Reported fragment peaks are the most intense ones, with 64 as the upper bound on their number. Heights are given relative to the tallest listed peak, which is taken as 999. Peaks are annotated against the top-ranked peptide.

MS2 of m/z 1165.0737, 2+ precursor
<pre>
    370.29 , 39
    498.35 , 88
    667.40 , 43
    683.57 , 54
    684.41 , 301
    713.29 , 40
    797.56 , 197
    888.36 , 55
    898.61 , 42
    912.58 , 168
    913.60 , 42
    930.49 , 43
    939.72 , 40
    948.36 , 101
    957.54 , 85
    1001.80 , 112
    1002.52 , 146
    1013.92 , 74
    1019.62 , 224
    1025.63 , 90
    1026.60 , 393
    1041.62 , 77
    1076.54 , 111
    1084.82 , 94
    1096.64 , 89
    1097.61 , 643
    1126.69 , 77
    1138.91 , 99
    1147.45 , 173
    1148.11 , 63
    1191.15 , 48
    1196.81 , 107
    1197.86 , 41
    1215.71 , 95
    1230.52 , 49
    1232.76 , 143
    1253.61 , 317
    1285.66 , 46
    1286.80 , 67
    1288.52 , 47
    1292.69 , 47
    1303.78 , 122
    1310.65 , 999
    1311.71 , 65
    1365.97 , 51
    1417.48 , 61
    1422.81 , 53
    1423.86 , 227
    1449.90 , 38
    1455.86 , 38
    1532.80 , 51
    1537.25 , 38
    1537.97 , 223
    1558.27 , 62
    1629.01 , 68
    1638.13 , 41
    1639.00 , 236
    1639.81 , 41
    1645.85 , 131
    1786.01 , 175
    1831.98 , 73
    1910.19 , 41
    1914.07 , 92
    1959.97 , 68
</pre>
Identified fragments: [(1310.65, "y12"), (1097.61, "y9"), (1026.60, "y8"), (1253.61, "y11"), (684.41, "y5"), (1639.00, "y15"), (1423.86, "y13"), (1019.62, "b9"), (1537.97, "y14"), (797.56, "y6"), (1786.01, "y16"), (912.58, "y7"), (1002.52, "b9-17"), (1232.76, "b12"), (1645.85, "b16"), (1303.78, "b13"), (1076.54, "b10"), (1196.81, "y10"), (1215.71, "b12-17"), (1914.07, "y17"), (498.35, "y4"), (957.54, "y17^2"), (1831.98, "b17"), (1959.97, "b18"), (1629.01, "b16-17"), (1286.80, "b13-17"), (1311.71, "y12 13C"), (1532.80, "b15"), (1292.69, "y12-18"), (1285.66, "b13-18"), (667.40, "y5-17"), (913.60, "y7 13C"), (1639.81, "y15 13C"), (1197.86, "y10 13C"), (370.29, "y3")]
ID: NGMIQFTNLGGVANDIWQGQR(+10.01)
Est. probability: 0.99
PTMs: a heavy SILAC label on R21; Molecular formula: C94[13C]6H155N27[15N]4O31S; Error: +0.8 ppm; Share of listed intensity explained: 76%; Backbone bonds with an ion: 15 of 20; Source protein: Glutamyl-aminopeptidase (NWMN_1638, A0A0H3KH34); Protein positions: 84-104; Taxon: Staphylococcus aureus; Observed mass: 2328.133 Da

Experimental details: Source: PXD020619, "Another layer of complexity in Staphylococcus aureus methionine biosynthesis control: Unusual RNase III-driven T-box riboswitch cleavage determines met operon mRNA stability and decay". The sample originates from Staphylococcus aureus subsp. aureus str. Newman. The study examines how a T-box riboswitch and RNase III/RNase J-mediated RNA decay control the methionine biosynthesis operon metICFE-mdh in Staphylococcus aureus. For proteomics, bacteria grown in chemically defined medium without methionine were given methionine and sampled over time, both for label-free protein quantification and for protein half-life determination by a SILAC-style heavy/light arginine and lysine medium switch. Sample conditions: strain: Newman; material: cells; medium: chemically defined medium without methionine; treatment: methionine addition after methionine deprivation; dose: 10 mM methionine. Protease used: trypsin. Low-resolution MS/MS; allow 0.5 m/z on fragment masses.